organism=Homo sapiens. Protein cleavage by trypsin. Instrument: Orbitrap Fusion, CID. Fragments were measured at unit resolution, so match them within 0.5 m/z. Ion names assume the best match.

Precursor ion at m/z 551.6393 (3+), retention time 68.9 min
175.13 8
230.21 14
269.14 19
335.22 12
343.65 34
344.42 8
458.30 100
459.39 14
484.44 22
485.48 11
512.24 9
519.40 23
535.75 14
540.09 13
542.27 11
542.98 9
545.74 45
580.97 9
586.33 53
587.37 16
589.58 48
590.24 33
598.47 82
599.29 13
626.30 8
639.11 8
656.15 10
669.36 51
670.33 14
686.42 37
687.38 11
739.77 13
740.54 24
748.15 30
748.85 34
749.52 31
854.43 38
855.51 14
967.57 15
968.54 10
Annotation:
m/z 175.13: y1
m/z 686.42: y6
m/z 343.65: y6^2
m/z 598.47: y11^2
m/z 656.15: y12^2
m/z 458.30: b2
m/z 586.33: b3
m/z 740.54: b5
m/z 854.43: b6
m/z 967.57: b7
m/z 484.44: b7^2
m/z 739.77: b12^2
m/z 589.58: y5 or y11-H2O^2
m/z 545.74: p-H2O^3
m/z 459.39: b2+i
m/z 587.37: b3+i
m/z 687.38: y6+i
m/z 855.51: b6+i
m/z 968.54: b7+i
Putative peptide: (+229.16)-LDQPGNLPGSNRR (99%)
Mods: a TMT 6/10/11-plex tag on the N-terminus | Theoretical neutral mass: 1651.8957 Da | Precursor mass error: +0.2 ppm | Intensity explained: 61% | Protein: Proliferation marker protein Ki-67 (MKI67, P46013) | Position in protein: 1806-1818 | Observed mass: 1651.896 Da | Order taken from the database: P4-G5, P8-R12